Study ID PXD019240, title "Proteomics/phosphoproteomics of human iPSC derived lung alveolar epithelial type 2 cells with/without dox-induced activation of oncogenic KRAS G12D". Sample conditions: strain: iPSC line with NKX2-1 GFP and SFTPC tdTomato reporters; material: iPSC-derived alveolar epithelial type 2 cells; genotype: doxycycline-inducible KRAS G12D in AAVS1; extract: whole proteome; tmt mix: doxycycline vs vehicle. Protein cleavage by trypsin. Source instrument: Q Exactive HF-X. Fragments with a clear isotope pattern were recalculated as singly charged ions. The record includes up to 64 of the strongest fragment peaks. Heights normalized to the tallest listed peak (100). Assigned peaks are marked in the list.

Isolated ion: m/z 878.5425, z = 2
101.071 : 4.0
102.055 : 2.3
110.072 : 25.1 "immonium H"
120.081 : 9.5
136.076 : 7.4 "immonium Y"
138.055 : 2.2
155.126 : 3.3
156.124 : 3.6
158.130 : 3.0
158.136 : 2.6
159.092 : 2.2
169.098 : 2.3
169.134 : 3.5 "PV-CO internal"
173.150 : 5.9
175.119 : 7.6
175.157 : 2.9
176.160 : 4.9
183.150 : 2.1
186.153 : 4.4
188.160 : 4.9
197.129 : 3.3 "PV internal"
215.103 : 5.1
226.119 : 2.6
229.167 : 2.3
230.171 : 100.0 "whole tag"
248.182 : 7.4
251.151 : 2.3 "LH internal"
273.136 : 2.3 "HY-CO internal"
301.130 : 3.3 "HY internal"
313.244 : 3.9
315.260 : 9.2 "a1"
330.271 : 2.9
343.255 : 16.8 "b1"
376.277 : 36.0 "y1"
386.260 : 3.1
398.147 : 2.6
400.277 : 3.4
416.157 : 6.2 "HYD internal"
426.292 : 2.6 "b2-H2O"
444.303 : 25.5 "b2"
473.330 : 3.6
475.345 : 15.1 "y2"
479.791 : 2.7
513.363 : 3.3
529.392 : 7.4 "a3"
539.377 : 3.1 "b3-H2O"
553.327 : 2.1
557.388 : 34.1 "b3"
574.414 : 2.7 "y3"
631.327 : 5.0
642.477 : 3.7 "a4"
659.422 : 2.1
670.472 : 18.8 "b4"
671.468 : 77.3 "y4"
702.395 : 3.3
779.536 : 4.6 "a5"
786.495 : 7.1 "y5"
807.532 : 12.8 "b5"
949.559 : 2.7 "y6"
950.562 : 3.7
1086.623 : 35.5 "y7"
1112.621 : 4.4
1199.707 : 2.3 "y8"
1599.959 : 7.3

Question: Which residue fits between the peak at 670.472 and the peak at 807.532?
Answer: The gap comes to 137.060. The residue that fits is histidine (H), residue mass 137.059.

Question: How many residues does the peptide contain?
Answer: Number of residues: 11.

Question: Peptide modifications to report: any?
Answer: Yes, it bears a TMT 6/10/11-plex tag on the N-terminus and a TMT 6/10/11-plex tag on K11.

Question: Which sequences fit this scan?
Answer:
#1 (+229.16)-LTLLHYDPVVK(+229.16) (0.99)